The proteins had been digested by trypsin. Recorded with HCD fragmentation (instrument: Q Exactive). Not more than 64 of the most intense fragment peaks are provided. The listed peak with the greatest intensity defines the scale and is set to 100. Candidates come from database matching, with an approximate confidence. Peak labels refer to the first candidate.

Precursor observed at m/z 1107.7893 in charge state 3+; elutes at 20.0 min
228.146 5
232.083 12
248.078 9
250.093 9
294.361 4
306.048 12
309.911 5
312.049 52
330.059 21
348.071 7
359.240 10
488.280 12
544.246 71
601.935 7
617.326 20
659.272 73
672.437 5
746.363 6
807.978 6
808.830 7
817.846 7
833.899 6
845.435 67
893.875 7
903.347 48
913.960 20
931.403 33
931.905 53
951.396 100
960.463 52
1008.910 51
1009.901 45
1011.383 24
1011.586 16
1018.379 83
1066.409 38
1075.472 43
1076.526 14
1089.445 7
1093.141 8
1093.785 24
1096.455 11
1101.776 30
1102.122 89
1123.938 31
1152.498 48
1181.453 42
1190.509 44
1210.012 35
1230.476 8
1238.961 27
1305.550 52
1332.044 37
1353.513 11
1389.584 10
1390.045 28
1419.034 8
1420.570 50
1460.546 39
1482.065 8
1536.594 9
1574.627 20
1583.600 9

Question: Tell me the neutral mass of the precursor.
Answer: 3320.346 Da, obtained as 3 × (m/z − 1.00728).

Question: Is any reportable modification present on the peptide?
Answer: None.

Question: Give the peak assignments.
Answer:
359.240: y3 +LAR
488.280: y4 +E
617.326: y5 +E
746.363: y6 +E
845.435: y7 +V
960.463: y8 +D
1190.509: y10 +DD
1305.550: y11 +D
1420.570: y12 +D
817.846: y14(2+) +VD
931.403: y16(2+) +RA
1152.498: y21(2+)
1210.012: y22(2+) +D
1332.044: y24(2+) +ED
228.146: b2 +RA
544.246: b6
659.272: b7 +D
903.347: b9 +ED
1018.379: b10 +D
1460.546: b15
808.830: b16(2+) +R
893.875: b18(2+) +AV
951.396: b19(2+) +D
1008.910: b20(2+) +D
1066.409: b21(2+) +D
1123.938: b22(2+) +D
1181.453: b23(2+) +D
1238.961: b24(2+) +D
1482.065: b28(2+)
1574.627: y30-17(2+)
1101.776: p-18(3+)
1102.122: p-17(3+)
931.905: y16(2+) iso1

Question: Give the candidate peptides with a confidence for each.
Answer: RASGGDDEDDVNGGDRAVDDDDDDVEEELAR
Conf.: 99%

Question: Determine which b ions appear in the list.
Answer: b2, b6, b7, b9, b10, b15, b16, b18, b19, b20, b21, b22, b23, b24 and b28.